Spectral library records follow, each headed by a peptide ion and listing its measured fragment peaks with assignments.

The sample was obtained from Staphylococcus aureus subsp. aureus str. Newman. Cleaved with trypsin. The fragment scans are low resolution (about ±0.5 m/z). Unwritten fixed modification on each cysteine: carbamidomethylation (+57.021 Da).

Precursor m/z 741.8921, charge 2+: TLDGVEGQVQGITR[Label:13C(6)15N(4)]
"286.1","13" <y2>
"456.3","30" <y4>
"458.3","6" <a5>
"468.3","16" <b5-H2O>
"486.4","9" <b5>
"584.4","40" <y5>
"597.4","14" <b6-H2O>
"615.4","10" <b6>
"632.6","7"
"634.0","5"
"634.9","24" <y12++>
"654.4","5" <b7-H2O>
"683.5","28" <y6>
"723.6","28"
"724.5","16"
"729.7","5"
"732.7","57" <parent-H2O++>
"733.4","10"
"782.4","8" <b8-H2O>
"800.4","9" <b8>
"811.5","14" <y7>
"867.7","7"
"868.6","70" <y8>
"881.5","10" <b9-H2O>
"899.5","16" <b9>
"996.6","8"
"997.6","100" <y9>
"998.2","7"
"1009.6","6" <b10-H2O>
"1027.6","17" <b10>
"1096.7","5" <y10>
"1138.7","8"
"1139.7","5"
"1153.7","12" <y11>
"1189.7","5"
"1190.7","11"
"1191.8","5"
"1197.7","16" <b12>
"1268.7","11" <y12>
"1298.8","5" <b13>
Estimated confidence: 0.99

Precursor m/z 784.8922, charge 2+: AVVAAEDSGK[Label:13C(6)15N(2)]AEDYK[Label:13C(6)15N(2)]
"270.1","7" <b3>
"318.2","35" <y2>
"433.3","8" <y3>
"442.3","6"
"541.3","6" <b6>
"562.3","6" <y4>
"614.7","14" <y11++>
"633.4","17" <y5>
"649.7","8"
"650.3","36" <y12++>
"656.4","11" <b7>
"690.9","6" <y13-H2O++>
"699.8","53" <y13++>
"700.4","10"
"749.4","8" <y14++>
"766.5","25"
"767.4","14"
"775.7","13"
"826.5","14" <y7>
"911.4","6"
"912.6","7"
"913.5","35" <y8>
"936.5","6" <b10>
"982.5","10"
"1007.6","9" <b11>
"1027.5","6"
"1028.6","31" <y9>
"1081.5","13"
"1136.6","12" <b12>
"1139.6","6" <y10-H2O>
"1156.7","6"
"1157.6","36" <y10>
"1228.7","28" <y11>
"1229.7","6" <y11 M+1>
"1250.8","11"
"1251.7","100" <b13>
"1252.7","17" <b13 M+1>
"1299.7","25" <y12>
"1398.9","6" <y13>
"1414.7","11" <b14>
Estimated confidence: 0.99